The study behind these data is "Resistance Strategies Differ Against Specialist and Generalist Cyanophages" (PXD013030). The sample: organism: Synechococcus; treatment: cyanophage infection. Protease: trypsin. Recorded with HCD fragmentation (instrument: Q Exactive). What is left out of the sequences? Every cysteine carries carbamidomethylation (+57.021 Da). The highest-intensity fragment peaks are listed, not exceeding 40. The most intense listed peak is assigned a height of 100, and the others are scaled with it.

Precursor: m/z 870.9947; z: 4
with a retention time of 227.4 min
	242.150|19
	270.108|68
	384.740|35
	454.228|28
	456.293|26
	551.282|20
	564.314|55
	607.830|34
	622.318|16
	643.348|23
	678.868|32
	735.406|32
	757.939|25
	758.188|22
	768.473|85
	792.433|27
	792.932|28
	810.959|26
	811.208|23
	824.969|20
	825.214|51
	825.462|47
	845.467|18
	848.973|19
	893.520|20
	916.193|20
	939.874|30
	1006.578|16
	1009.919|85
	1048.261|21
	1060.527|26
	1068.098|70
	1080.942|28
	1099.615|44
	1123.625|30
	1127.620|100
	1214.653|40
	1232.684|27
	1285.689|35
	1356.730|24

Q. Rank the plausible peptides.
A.
1) LAGPDPIAALVEAKPDLLINLAASPFDPSKPALR, 99%

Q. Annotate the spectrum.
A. 456.293 = y4+, 768.473 = y7+, 384.740 = y7++, 1127.620 = y10+, 564.314 = y10++, 1214.653 = y11+, 607.830 = y11++, 1285.689 = y12+, 643.348 = y12++, 1356.730 = y13+, 678.868 = y13++, 792.433 = y15++, 848.973 = y16++, 1068.098 = y20++, 916.193 = y26+++, 939.874 = y27+++, 1009.919 = y29+++, 1048.261 = y30+++, 1099.615 = y32+++, 242.150 = b3+, 454.228 = b5+, 551.282 = b6+, 735.406 = b8+, 1006.578 = b20++, 1123.625 = y21-NH3++, 270.108 = internal GPD, 792.932 = y15++ 13C

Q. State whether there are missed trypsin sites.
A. Zero.

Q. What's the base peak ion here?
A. The ion y10+ accounts for m/z 1127.620: the last 10 residues (PFDPSKPALR), charge 1+.

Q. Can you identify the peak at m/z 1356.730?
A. The peak at m/z 1356.730 is assigned to y13+, which represents the last 13 residues (AASPFDPSKPALR), charge 1+.

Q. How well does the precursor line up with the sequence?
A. The expected m/z is 870.9921, making the error +3.0 ppm.